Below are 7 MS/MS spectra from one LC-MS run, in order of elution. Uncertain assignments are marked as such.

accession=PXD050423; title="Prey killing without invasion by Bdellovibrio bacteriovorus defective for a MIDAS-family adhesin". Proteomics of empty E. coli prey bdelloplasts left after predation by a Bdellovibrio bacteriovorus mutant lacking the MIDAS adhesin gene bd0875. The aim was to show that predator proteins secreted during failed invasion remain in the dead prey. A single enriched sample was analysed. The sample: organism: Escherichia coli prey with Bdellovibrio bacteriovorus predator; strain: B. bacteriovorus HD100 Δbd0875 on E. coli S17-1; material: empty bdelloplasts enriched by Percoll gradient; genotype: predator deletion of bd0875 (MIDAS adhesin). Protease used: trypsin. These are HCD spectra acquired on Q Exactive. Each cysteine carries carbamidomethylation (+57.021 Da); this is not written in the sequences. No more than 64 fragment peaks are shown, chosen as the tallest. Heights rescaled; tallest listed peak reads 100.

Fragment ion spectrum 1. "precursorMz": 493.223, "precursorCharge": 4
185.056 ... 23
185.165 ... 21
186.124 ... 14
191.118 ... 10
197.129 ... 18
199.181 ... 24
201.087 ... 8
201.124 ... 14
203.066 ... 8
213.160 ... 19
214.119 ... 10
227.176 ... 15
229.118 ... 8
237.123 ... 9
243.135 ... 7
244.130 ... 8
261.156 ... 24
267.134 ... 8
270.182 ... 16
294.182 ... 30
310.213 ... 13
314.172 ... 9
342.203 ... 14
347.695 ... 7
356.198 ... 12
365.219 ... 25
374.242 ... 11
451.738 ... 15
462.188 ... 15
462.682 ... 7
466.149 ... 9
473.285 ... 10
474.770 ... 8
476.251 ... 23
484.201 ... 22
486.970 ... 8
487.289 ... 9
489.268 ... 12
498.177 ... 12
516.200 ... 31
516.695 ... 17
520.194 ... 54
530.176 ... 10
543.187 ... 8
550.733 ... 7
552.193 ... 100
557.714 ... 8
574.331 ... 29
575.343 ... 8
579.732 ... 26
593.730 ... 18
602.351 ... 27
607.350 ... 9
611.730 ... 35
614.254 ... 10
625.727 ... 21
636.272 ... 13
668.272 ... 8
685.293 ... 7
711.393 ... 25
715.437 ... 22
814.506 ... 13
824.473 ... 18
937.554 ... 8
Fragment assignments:
y2 294.182
y3 365.219
y5 607.350
b9^2 552.193
b10^2 625.727
y4-H2O 476.251
b9-H2O^2 543.187
internal IEA 314.172
internal FII 374.242
Peptide call: ATYTQTHM[Oxidation]DFIIEAFK with a calcium ion in place of two protons (+37.947 Da) (unlocalised)
Posterior probability: 40%

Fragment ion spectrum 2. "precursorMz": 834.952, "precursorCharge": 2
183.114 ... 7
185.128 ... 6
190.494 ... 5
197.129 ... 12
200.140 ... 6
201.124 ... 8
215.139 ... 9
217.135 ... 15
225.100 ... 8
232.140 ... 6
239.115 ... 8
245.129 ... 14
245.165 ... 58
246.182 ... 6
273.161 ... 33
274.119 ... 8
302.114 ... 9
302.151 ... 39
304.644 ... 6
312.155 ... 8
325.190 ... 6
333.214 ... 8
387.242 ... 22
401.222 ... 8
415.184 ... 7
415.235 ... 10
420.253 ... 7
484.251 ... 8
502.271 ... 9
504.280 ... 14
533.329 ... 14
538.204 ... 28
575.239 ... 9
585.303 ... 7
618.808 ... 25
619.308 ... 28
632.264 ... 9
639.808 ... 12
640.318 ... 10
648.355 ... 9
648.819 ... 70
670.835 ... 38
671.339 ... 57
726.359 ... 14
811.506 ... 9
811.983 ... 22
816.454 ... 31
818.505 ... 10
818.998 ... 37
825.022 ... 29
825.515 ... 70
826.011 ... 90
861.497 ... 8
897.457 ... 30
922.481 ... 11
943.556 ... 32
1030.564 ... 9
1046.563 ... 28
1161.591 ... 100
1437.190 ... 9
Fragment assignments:
y2 246.182
y3 333.214
y5 533.329
y6 648.355
y9 943.556
y10 1030.564
b2 273.161
b3 401.222
b4 502.271
b6 726.359
b8 922.481
y8-NH3^2 415.235
b4-H2O 484.251
a2 245.165
Peptide call: [Delta:H(2)C(2)]-VFQTHSPVVDSISVK
Posterior probability: 85%
Bond coverage: 10 of 14

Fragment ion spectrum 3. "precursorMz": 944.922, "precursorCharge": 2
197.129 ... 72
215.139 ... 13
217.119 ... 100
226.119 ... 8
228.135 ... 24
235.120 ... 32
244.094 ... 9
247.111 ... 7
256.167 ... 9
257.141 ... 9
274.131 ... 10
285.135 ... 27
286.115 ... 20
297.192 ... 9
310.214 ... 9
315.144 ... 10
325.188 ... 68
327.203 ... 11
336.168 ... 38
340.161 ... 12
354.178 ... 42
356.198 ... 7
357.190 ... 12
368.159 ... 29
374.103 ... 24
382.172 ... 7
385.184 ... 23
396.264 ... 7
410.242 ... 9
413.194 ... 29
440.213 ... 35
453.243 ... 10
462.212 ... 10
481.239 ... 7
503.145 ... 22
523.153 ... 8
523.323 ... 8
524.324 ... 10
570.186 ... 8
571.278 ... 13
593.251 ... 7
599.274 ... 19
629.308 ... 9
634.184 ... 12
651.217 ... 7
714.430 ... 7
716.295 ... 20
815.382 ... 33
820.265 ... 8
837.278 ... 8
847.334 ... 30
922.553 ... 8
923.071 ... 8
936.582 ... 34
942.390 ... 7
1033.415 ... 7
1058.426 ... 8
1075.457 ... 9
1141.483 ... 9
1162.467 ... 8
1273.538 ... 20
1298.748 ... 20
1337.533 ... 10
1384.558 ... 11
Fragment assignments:
y2 217.119
y3 354.178
y5 629.308
y6 815.382
y10 1337.533
b3 228.135
b4 325.188
y3-H2O 336.168
y10-CH4SO 1273.538
a4 297.192
internal QFH 413.194
internal PVQD 440.213
internal WQF 462.212
internal DM[Oxidation]EM 523.153
internal MWQF 593.251
internal WQFH 599.274
internal PVQDM[Oxidation]E 716.295
Peptide call: AGVPVQDM[Oxidation]EMWQFHPT
Posterior probability: 85%
Runners-up: AGVPVQDMEM[Oxidation]WQFHPT [10%]
The fragments leave the site open.
Bond coverage: 7 of 15

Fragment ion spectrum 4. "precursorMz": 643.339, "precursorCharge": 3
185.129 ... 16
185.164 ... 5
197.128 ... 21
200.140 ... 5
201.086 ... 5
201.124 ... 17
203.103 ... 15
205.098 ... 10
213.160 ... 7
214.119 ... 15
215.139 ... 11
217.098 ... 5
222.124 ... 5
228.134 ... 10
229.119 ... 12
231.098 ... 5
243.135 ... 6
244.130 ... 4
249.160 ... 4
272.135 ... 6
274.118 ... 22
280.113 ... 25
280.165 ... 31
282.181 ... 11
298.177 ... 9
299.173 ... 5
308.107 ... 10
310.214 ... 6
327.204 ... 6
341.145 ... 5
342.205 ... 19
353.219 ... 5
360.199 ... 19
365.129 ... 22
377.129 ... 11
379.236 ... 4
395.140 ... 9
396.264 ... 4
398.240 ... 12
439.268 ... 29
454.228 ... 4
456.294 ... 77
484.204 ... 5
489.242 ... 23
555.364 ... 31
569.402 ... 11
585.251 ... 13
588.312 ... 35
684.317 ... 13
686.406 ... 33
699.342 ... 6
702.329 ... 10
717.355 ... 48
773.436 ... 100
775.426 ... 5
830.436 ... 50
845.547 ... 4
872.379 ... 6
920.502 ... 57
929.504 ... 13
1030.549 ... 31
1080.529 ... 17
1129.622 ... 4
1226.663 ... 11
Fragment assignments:
y3 360.199
y4 489.242
y5 588.312
y6 717.355
y7 830.436
y8 929.504
y9 1030.549
y10 1129.622
y11 1226.663
b2 231.098
b7 702.329
y2-NH3 272.135
y6-H2O 699.342
b5-H2O 484.204
b7-H2O 684.317
a2 203.103
internal GVS 244.130
internal SIP-H2O 280.165
internal SIP 298.177
internal IPV 310.214
internal VIE 342.205
Peptide call: TEDGVSIPVTVIEVEANR
Posterior probability: 99%
Bond coverage: 10 of 17

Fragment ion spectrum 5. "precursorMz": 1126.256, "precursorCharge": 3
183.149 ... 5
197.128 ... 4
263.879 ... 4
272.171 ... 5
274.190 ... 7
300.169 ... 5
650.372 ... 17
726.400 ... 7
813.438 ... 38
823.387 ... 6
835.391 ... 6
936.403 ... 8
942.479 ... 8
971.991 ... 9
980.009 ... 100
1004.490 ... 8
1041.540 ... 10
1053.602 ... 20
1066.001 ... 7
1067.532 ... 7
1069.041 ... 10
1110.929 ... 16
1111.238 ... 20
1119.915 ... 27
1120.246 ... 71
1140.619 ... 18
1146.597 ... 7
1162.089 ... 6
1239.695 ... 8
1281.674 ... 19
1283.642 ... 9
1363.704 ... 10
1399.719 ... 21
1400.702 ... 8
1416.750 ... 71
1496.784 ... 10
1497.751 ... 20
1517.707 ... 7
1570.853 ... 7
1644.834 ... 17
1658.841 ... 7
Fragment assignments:
y6 650.372
y7 813.438
y8 942.479
y9 1041.540
y10 1140.619
y11 1239.695
y13 1497.751
y14 1644.834
y17^2 980.009
b10 1053.602
b13 1416.750
b23^2 1281.674
b27^2 1496.784
b13-NH3 1399.719
prec-NH3^3 1119.915
prec-NH3^3 isotope 1120.246
Peptide call: RAIANAITLEFTDGTRFEEVVVEYPIGHAR as its M+2 isotope
Posterior probability: 90%
Bond coverage: 11 of 29

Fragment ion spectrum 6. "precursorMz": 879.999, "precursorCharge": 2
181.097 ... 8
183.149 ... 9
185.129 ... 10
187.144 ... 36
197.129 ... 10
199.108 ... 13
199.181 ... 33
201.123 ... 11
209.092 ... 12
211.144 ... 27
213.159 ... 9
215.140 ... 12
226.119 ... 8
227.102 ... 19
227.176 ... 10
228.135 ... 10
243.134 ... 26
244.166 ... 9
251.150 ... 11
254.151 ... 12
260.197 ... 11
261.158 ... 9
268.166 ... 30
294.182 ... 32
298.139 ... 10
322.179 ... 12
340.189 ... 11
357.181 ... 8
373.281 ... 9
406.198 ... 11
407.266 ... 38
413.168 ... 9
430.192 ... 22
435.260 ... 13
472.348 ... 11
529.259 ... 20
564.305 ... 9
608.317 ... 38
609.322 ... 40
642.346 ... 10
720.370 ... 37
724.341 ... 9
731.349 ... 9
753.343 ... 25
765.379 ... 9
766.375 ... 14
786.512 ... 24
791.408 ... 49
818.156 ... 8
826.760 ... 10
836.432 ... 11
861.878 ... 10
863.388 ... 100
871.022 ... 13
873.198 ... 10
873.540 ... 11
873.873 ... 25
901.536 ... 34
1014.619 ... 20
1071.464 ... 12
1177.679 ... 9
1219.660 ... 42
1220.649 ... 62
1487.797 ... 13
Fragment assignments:
y2 260.197
y3 373.281
y4 472.348
y7 786.512
y8 901.536
y9 1014.619
y10 1177.679
b2 227.102
b3 340.189
b2-H2O 209.092
b3-H2O 322.179
b4-H2O 435.260
b5-H2O 564.305
a2 199.108
Peptide call: EPIIEYLN[Deamidated]SNIVLLK
Posterior probability: 98%
Bond coverage: 9 of 14

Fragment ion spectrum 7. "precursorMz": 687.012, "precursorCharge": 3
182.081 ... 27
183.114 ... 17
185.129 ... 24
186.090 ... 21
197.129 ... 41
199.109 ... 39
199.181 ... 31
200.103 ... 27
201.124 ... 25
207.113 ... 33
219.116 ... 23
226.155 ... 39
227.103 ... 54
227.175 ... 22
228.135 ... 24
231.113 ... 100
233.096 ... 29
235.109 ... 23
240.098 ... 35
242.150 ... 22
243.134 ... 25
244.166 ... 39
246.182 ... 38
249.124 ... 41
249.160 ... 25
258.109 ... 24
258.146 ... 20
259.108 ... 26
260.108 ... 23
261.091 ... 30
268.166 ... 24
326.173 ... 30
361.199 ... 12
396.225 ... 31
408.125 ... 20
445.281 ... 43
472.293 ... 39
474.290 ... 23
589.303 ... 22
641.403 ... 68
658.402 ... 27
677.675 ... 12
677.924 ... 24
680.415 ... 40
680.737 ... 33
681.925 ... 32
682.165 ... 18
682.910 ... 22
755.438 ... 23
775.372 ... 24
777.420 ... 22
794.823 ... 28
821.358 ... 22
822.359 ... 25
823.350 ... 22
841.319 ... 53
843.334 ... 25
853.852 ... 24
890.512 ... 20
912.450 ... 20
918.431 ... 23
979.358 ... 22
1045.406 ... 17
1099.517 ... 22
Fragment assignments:
y2 246.182
y4 445.281
y6 641.403
y7 755.438
b2 261.091
b3 408.125
b8 979.358
a2 233.096
Peptide call: MEM[Oxidation]VSFSELVLNPVAQVK plus a sodium ion in place of a proton (+21.982 Da), site not determined
Posterior probability: 40%